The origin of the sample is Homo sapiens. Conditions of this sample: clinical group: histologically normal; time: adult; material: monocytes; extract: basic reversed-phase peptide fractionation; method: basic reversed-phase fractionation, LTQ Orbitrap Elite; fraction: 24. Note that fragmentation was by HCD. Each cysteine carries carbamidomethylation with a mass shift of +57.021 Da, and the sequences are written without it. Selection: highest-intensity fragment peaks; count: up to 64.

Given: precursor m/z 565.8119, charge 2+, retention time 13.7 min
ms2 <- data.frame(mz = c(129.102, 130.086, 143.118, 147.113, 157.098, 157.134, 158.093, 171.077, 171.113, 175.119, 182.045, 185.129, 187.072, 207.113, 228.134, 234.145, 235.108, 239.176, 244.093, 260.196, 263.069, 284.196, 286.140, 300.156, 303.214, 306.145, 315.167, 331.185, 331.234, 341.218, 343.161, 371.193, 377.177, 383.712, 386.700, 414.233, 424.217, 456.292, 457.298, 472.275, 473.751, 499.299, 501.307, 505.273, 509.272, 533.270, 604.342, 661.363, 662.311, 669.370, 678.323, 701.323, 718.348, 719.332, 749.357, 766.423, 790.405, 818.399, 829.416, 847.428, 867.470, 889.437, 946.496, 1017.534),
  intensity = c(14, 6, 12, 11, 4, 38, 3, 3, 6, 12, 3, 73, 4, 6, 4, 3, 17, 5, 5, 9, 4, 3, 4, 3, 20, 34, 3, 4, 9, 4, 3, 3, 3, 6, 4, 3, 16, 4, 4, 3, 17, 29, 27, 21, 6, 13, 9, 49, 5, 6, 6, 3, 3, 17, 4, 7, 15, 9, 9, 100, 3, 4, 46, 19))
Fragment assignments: 147.113 y1 +K; 303.214 y2 +R; 505.273 y4 +SD; 604.342 y5 +V; 661.363 y6 +G; 331.185 y6++; 790.405 y7 +E; 847.428 y8 +G; 424.217 y8++; 946.496 y9 +V; 473.751 y9++; 1017.534 y10 +A; 509.272 y10++; 185.129 b2 +IA; 284.196 b3 +V; 341.218 b4 +G; 129.102 y1-H2O; 130.086 y1-NH3; 386.700 y7-H2O++; 829.416 y8-H2O; 157.134 a2; 143.118 int(AV-CO); 157.098 int(VG); 171.113 int(AV); 187.072 int(GE); 228.134 int(AVG); 244.093 int(GEG); 286.140 int(VGE); 343.161 int(VGEG)
Suggested sequence: IAVGEGVSDRK, probability 99%
Elemental formula: C47H83N15O17; Calculated monoisotopic mass: 1129.6091 Da; Bond coverage: 9 of 10; From protein: Synaptic vesicle membrane protein VAT-1 homolog (VAT1, Q99536); Organism: Homo sapiens; Neutral mass: 1129.609 Da; Order not shown by the fragments: S8-D9